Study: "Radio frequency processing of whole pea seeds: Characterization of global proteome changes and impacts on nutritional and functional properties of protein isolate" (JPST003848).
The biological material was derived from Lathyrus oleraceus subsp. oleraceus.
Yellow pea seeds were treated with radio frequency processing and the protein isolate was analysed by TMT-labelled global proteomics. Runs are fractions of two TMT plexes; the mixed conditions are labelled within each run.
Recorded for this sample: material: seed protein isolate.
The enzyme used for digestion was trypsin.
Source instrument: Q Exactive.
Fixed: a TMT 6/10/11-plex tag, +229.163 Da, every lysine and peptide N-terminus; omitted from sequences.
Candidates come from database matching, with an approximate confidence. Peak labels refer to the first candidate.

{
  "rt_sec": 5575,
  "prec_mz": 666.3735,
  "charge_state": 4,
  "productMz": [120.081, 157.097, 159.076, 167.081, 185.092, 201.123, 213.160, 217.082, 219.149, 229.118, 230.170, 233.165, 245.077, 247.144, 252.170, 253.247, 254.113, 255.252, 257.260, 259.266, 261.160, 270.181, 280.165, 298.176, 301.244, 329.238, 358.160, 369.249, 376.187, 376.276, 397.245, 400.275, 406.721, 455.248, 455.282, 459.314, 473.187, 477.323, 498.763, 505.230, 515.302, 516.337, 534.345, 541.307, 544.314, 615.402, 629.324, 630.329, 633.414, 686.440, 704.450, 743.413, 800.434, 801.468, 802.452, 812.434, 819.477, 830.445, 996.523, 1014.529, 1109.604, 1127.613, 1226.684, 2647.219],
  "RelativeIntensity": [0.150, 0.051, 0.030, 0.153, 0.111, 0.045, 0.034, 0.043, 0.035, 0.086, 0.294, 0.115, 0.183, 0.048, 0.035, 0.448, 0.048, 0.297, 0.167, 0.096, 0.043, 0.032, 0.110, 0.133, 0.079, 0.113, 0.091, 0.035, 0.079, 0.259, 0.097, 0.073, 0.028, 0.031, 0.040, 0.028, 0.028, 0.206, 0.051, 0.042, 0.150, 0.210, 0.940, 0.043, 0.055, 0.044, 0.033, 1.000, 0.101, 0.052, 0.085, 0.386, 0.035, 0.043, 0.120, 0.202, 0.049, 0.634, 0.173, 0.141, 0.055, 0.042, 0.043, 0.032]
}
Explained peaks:
376.28  y1+ +K
477.32  y2+ +T
534.35  y3+ +G
633.41  y4+ +V
704.45  y5+ +A
819.48  y6+ +D
329.24  b1+ +V
400.28  b2+ +A
515.30  b3+ +D
630.33  b4+ +D
743.41  b5+ +L
830.45  b6+ +S
1014.53  b8+ +PS
1127.61  b9+ +I
1226.68  b10+ +V
459.31  y2-H2O+
516.34  y3-H2O+
615.40  y4-H2O+
686.44  y5-H2O+
801.47  y6-H2O+
802.45  y6-NH3+
812.43  b6-H2O+
996.52  b8-H2O+
1109.60  b9-H2O+
301.24  a1+
157.10  VG internal
159.08  GT internal
167.08  SP-H2O internal
185.09  SP internal
201.12  LS internal
213.16  IV internal
217.08  DE-CO internal
219.15  VF-CO internal
229.12  DL internal
233.17  FI-CO internal
245.08  DE internal
247.14  VF internal
261.16  FI internal
280.17  LSP-H2O internal
298.18  LSP internal
358.16  IDE internal
376.19  FID internal
397.25  PSIV internal
473.19  DEID internal
505.23  FIDE internal
544.31  PSIVF internal
120.08  Imm-F
230.17  whole tag
Peptide: VADDLSPSIVFIDEIDAVGTK
Probability: 99%
Modified residues: only the fixed ones; Chemical formula: C114[13C]8H198N24[15N]2O39; Precursor mass error: +4.9 ppm; Share of listed intensity explained: 83%; Neutral mass: 2661.465 Da; Residues the ladder does not order: P7-S8, F11-I15